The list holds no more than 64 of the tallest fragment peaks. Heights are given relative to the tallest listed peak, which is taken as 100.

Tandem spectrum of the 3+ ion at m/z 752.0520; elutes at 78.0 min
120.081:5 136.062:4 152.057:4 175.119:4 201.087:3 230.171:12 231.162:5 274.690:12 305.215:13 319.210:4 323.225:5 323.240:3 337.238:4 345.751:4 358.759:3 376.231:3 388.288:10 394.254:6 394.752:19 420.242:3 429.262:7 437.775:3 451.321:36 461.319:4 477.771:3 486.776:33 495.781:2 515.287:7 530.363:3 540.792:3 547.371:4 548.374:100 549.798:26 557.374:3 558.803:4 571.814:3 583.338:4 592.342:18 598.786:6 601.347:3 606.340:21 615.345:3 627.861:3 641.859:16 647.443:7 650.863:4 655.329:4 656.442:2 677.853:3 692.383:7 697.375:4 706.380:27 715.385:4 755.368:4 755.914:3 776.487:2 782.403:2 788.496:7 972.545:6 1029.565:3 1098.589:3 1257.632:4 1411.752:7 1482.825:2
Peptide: (tmtpro)-RLVDS(ph)DGS(ph)LAEVPK(tmtpro) - 0.99
Molecular formula: C79[13C]14H160N20[15N]4O35P2; Monoisotopic mass: 2253.1304 Da; Backbone bonds with an ion: 7 of 13; Protein match: Metalloreductase STEAP3 (Steap3, Q8CI59); Location: 13-26; Taxon: Mus musculus; Observed mass: 2253.134 Da; Order not shown by the fragments: L2-V3, S5-A10
Identified fragments: 201.087 -> AE internal; 231.162 -> b1++; 274.690 -> y2++; 305.215 -> whole tag; 337.238 -> b3++; 394.752 -> b4++; 429.262 -> b5-H3PO4++; 451.321 -> y1+; 461.319 -> b1+; 486.776 -> b6-H3PO4++; 515.287 -> b7-H3PO4++; 530.363 -> y2-H2O+; 548.374 -> y2+; 557.374 -> b2-NH3+; 598.786 -> b8-H3PO4++; 601.347 -> y9-H3PO4++; 647.443 -> y3+; 655.329 -> b9-H3PO4++; 656.442 -> b3-NH3+; 755.368 -> b11-H3PO4++; 776.487 -> y4+; 788.496 -> b4+; 972.545 -> b6-H3PO4+; 1029.565 -> b7-H3PO4+

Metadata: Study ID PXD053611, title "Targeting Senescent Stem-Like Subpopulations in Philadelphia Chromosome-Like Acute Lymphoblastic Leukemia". Source species: Mus musculus. The sample: run type: fraction series; material: leukemia cells from xenograft; health: CRLF2-rearranged Ph-like B-cell acute lymphoblastic leukemia; treatment: ruxolitinib in vivo; extract: TiO2 phosphopeptide enrichment; mixed channels: ruxolitinib 0, 3, 7, 28, 56 days in two xenograft models; fraction: 3. Digested with trypsin. Instrument: Q Exactive HF, HCD.